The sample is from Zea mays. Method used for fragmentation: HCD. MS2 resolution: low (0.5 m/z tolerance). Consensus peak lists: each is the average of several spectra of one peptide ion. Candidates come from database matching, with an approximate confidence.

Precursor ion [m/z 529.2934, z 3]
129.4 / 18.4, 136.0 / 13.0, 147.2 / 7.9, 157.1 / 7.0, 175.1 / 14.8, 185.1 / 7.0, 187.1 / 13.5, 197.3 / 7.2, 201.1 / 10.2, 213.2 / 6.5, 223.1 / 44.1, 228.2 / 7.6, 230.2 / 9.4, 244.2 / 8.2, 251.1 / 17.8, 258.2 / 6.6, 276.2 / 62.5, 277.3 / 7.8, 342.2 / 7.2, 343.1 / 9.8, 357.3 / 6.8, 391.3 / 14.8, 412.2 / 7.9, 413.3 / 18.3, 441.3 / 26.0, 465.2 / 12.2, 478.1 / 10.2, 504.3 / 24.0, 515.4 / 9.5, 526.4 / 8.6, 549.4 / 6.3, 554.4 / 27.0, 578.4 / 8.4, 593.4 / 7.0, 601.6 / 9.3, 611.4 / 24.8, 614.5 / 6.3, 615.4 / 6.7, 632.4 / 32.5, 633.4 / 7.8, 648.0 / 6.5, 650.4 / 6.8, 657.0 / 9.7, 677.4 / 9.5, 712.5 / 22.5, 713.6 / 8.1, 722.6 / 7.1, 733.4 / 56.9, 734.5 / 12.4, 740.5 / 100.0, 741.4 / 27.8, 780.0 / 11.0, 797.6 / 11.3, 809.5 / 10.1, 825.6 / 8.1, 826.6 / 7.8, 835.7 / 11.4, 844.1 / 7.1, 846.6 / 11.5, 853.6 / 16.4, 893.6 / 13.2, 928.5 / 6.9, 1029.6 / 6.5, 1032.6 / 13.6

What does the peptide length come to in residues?
Length: 14 residues.

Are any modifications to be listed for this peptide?
None to report.

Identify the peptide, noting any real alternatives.
RANVLGEITQIDTR
Assignment confidence: 99%

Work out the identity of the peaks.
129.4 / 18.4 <n/a>, 136.0 / 13.0 <n/a>, 147.2 / 7.9 <n/a>, 157.1 / 7.0 <y1-H2O+>, 175.1 / 14.8 <y1+>, 185.1 / 7.0 <n/a>, 187.1 / 13.5 <n/a>, 197.3 / 7.2 <n/a>, 201.1 / 10.2 <n/a>, 213.2 / 6.5 <n/a>, 223.1 / 44.1 <n/a>, 228.2 / 7.6 <b2+>, 230.2 / 9.4 <n/a>, 244.2 / 8.2 <n/a>, 251.1 / 17.8 <n/a>, 258.2 / 6.6 <y2-H2O+>, 276.2 / 62.5 <y2+>, 277.3 / 7.8 <n/a>, 342.2 / 7.2 <b3+>, 343.1 / 9.8 <n/a>, 357.3 / 6.8 <n/a>, 391.3 / 14.8 <y3+>, 412.2 / 7.9 <n/a>, 413.3 / 18.3 <a4+>, 441.3 / 26.0 <b4+>, 465.2 / 12.2 <n/a>, 478.1 / 10.2 <b9++>, 504.3 / 24.0 <y4+>, 515.4 / 9.5 <n/a>, 526.4 / 8.6 <a5+>, 549.4 / 6.3 <n/a>, 554.4 / 27.0 <b5+>, 578.4 / 8.4 <n/a>, 593.4 / 7.0 <b6-H2O+>, 601.6 / 9.3 <n/a>, 611.4 / 24.8 <b6+>, 614.5 / 6.3 <n/a>, 615.4 / 6.7 <y5-NH3+>, 632.4 / 32.5 <y5+>, 633.4 / 7.8 <y5+ M+1>, 648.0 / 6.5 <n/a>, 650.4 / 6.8 <n/a>, 657.0 / 9.7 <n/a>, 677.4 / 9.5 <n/a>, 712.5 / 22.5 <n/a>, 713.6 / 8.1 <n/a>, 722.6 / 7.1 <n/a>, 733.4 / 56.9 <y6+>, 734.5 / 12.4 <y6+ M+1>, 740.5 / 100.0 <b7+>, 741.4 / 27.8 <b7+ M+1>, 780.0 / 11.0 <n/a>, 797.6 / 11.3 <n/a>, 809.5 / 10.1 <n/a>, 825.6 / 8.1 <n/a>, 826.6 / 7.8 <n/a>, 835.7 / 11.4 <n/a>, 844.1 / 7.1 <n/a>, 846.6 / 11.5 <y7+>, 853.6 / 16.4 <b8+>, 893.6 / 13.2 <n/a>, 928.5 / 6.9 <n/a>, 1029.6 / 6.5 <n/a>, 1032.6 / 13.6 <y9+>

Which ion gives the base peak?
m/z 740.5 corresponds to b7+, i.e. the first 7 residues (RANVLGE), charge 1+.